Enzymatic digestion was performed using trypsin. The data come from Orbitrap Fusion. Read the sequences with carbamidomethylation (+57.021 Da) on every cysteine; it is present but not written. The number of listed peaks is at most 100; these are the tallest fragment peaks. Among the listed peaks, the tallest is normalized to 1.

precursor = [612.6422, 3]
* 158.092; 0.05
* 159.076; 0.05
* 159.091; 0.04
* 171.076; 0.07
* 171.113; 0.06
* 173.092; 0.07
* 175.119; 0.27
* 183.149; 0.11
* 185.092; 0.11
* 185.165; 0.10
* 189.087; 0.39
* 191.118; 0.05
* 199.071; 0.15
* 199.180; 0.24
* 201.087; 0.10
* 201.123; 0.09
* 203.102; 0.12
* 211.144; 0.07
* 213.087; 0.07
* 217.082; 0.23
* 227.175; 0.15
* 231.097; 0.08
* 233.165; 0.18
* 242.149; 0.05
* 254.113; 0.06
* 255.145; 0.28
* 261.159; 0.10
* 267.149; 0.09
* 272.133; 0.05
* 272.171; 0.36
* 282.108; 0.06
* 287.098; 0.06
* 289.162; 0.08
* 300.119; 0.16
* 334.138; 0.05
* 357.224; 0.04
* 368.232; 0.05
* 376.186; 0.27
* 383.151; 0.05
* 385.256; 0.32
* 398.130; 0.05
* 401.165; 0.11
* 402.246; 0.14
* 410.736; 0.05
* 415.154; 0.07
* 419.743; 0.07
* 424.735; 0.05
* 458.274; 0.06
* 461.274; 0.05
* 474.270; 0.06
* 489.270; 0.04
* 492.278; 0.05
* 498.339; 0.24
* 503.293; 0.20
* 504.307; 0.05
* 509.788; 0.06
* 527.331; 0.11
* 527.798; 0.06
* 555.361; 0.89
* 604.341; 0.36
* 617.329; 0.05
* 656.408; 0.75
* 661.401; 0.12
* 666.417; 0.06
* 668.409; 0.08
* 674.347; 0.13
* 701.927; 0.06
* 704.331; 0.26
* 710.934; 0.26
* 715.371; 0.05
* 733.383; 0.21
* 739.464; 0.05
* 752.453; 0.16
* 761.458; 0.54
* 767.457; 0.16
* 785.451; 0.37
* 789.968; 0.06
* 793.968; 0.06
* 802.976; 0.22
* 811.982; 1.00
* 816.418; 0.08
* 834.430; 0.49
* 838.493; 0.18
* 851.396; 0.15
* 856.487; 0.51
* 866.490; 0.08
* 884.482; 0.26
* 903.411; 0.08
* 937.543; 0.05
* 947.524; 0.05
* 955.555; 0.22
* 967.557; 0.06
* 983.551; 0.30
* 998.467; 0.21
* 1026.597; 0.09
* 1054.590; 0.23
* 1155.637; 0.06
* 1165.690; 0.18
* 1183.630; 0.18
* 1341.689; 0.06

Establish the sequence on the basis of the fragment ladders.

The precursor at m/z 612.6422 with charge 3+ has a neutral mass of 1834.905 Da.

In the y series, reading runs from the C-terminus and begins at water plus a proton (19.018):
y1 175.119: +156.101 = R
y2 289.162: +114.043 = N
y3 402.246: +113.084 = L/I
y4 503.293: +101.047 = T
y5 604.341: +101.048 = T
y6 733.383: +129.042 = E
y7 834.430: +101.047 = T
Step from the final y ion to the whole peptide (MH+): 1001.48 = a gap (residues unknown)

Series: b; read from: N-terminus; start: a proton (1.007):
b2 261.159: +260.152 = a mass that would fit F + L/I
b3 376.186: +115.027 = D
b4 489.270: +113.084 = L/I
b5 617.329: +128.059 = Q
b6 674.347: +57.018 = G
b8 903.411: +229.064 = a mass that would fit D + N

Across the two ladders, b 903.411 to the complement of y 834.430: 99.08 = V

These singly charged ions give only part of the sequence: [gap 260.152]DLQG[gap 229.064]VTETTLNR. I and L are not distinguished.

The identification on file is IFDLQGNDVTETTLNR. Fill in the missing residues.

Gap 260.152 -> IF (260.152)
Gap 229.064 -> ND (229.070)
Peptide mass: 1834.906 Da (calculated).

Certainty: very strong, 99%
Ions assigned:
m/z 175.119: y1
m/z 289.162: y2
m/z 402.246: y3
m/z 503.293: y4
m/z 604.341: y5
m/z 733.383: y6
m/z 834.430: y7
m/z 261.159: b2
m/z 376.186: b3
m/z 489.270: b4
m/z 617.329: b5
m/z 674.347: b6
m/z 903.411: b8
m/z 158.092: y1-17
m/z 272.133: y2-17
m/z 715.371: y6-18
m/z 816.418: y7-18
m/z 233.165: a2
m/z 461.274: a4